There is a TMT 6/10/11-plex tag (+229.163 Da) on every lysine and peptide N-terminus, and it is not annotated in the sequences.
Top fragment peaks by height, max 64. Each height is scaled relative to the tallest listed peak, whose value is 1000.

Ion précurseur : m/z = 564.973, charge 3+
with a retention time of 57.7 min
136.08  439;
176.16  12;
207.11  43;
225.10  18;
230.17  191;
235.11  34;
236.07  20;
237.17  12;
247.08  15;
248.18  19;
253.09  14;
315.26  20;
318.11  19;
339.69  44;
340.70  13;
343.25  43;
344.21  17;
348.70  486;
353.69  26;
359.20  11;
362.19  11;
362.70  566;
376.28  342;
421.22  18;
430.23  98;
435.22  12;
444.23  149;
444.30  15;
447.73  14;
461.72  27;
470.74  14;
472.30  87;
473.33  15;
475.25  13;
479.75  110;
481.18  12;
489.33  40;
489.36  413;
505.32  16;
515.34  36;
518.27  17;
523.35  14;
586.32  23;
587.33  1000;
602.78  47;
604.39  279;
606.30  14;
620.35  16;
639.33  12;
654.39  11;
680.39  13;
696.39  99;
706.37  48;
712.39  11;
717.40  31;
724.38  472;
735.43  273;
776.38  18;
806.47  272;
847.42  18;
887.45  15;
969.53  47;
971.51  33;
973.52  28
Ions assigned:
376.28 → y1
489.36 → y2
604.39 → y3
735.43 → y4
806.47 → y5
969.53 → y6
343.25 → b1
472.30 → b2
587.33 → b3
724.38 → b4
362.70 → b4 2+
887.45 → b5
444.23 → b5 2+
479.75 → b6 2+
602.78 → b8 2+
706.37 → b4-H2O
353.69 → b4-H2O 2+
435.22 → b5-H2O 2+
470.74 → b6-H2O 2+
315.26 → a1
444.30 → a2
696.39 → a4
207.11 → int. YA-CO
225.10 → int. DH-CO
235.11 → int. YA
247.08 → int. MD
253.09 → int. DH
318.11 → int. AMD
481.18 → int. YAMD
136.08 → imm(Y)
230.17 → intact tag
Peptide call: LEDHYAMDIK
How sure: 99%
Modified residues: only the fixed ones
Elemental formula: C70[13C]8H123N15[15N]2O22S
Share of listed intensity explained: 81%
Backbone bonds with an ion: 9 of 9
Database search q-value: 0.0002
Source protein: Autophagy-related 18a, isoform E (Atg18a, M9PER1)
Organism: Drosophila melanogaster
Neutral mass: 1691.897 Da
Order not shown by the fragments: none

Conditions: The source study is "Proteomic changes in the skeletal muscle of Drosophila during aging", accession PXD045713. The sample material stems from Drosophila melanogaster. Recorded for this sample: run type: fraction series; strain: w1118; material: thorax (skeletal muscle), male; mixed conditions: age 1 week and 8 weeks; fraction: 12. The digesting enzyme was trypsin. Peptides were fragmented with HCD and the spectra were recorded on Orbitrap Fusion.